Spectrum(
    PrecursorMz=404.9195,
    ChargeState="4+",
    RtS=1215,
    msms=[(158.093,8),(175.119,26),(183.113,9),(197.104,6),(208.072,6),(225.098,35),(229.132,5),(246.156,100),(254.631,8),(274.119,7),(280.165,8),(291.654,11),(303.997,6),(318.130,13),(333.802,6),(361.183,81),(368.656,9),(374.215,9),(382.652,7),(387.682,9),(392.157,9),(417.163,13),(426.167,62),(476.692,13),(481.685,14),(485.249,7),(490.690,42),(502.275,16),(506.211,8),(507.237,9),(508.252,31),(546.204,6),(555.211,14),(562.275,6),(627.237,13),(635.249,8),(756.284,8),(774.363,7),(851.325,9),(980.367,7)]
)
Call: FEEWC(cam)VEMAEMR
Chance of being right: 90%
Other possibilities: none
Mods: carbamidomethylation on C5 | Formula: C69H101N17O22S3 | Theoretical neutral mass: 1615.6469 Da | Precursor error: +1.2 ppm | Matched intensity: 7% | Bond coverage: 3 of 11 | Taxon: Bos taurus | Measured neutral mass: 1615.649 Da | Residues the ladder does not order: F1-V6, M8-M11
Peak labels: 158.093 (y1-NH3), 175.119 (y1), 851.325 (b6), 980.367 (b7)

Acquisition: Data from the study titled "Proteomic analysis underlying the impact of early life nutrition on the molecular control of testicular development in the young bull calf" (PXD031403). The sample derives from Bos taurus. The sample: material: testes parenchyma. The protease used was trypsin. Acquisition: HCD on Q Exactive.